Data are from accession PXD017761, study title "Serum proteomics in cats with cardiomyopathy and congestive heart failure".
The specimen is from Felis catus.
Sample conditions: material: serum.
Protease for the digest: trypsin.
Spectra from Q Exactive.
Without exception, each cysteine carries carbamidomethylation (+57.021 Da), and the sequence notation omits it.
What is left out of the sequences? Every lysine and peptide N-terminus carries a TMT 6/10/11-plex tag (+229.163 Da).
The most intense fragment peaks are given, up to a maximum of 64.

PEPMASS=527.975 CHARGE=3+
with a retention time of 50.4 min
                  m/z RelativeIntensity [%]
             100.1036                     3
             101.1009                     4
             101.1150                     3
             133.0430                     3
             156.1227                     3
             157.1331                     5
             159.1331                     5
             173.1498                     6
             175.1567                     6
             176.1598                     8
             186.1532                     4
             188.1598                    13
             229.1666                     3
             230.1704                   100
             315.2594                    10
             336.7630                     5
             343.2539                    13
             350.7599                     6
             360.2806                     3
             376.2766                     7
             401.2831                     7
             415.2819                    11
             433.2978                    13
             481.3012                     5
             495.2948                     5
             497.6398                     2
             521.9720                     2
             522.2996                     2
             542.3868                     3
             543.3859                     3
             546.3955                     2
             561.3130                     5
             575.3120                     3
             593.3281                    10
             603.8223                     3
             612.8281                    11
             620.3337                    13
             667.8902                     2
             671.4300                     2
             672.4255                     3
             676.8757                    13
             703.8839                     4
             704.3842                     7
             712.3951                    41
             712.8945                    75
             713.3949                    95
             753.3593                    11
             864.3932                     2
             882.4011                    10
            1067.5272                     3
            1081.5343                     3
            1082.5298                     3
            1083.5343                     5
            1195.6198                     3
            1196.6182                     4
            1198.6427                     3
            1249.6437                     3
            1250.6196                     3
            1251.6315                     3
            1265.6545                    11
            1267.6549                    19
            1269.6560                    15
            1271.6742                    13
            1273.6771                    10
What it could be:
* LKECCGK (99%)
Molecular formula: C59[13C]12H123N14[15N]3O18S2; Theoretical neutral mass: 1580.8987 Da; Matched intensity: 33%; Bond coverage: 6 of 6; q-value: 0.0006; Protein match: Albumin (ALB, P49064); Species: Felis catus; Precursor neutral mass: 1580.903 Da; Order taken from the database: none
Fragment annotation: y1 376.2766; y2 433.2978; y3 593.3281; y4 753.3593; y5 882.4011; y6^2+ 620.3337; b1 343.2539; b2^2+ 350.7599; b3^2+ 415.2819; b4^2+ 495.2948; b5^2+ 575.3120; b6^2+ 603.8223; y5-18 864.3932; a1 315.2594; precursor-18^3+ 521.9720; precursor-17^3+ 522.2996; C(cam) immonium 133.0430; cleaved tag 230.1704